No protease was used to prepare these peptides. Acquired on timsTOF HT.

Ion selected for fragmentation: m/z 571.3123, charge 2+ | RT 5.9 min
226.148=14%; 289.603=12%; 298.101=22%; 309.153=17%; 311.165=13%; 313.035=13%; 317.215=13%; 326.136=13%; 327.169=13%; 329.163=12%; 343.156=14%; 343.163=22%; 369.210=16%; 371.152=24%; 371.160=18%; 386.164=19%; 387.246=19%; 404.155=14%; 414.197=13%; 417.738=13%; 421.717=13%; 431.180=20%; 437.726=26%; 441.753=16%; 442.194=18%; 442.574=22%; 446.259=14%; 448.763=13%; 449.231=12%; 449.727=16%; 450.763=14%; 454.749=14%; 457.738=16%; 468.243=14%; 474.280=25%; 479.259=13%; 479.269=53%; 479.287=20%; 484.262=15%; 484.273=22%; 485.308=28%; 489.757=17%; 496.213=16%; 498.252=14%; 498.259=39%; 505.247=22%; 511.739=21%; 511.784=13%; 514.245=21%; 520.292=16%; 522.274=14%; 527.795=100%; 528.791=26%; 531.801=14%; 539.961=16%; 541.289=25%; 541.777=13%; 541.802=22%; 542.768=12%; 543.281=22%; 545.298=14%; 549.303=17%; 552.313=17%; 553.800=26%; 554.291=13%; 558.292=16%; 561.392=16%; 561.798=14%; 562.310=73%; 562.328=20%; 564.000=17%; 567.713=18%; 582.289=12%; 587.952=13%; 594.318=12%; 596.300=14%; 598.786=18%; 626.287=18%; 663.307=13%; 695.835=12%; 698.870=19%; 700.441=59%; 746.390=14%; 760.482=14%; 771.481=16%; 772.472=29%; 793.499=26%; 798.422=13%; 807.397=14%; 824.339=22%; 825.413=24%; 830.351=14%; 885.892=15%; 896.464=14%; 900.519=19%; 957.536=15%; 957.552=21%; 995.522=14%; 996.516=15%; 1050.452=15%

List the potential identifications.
{"SPGEAKSPAAVK": "near certain"}

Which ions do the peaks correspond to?
317.215 [y(3)], 485.308 [y(5)], 700.441 [y(7)], 771.481 [y(8)], 900.519 [y(9)], 450.763 [y(9)(2+)], 957.536 [y(10)], 479.269 [y(10)(2+)], 527.795 [y(11)(2+)], 371.160 [b(4)], 442.194 [b(5)], 329.163 [b(7)(2+)], 825.413 [b(9)], 896.464 [b(10)], 995.522 [b(11)], 498.259 [b(11)(2+)], 441.753 [y(9)-H2O(2+)], 807.397 [b(9)-H2O], 489.757 [b(11)-NH3(2+)], 343.163 [a(4)], 414.197 [a(5)], 562.310 [prec-H2O(2+)], 327.169 [int. SPAA], 996.516 [b(11) isotope]

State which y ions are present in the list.
y3, y5, y7, y8, y9, y10 and y11.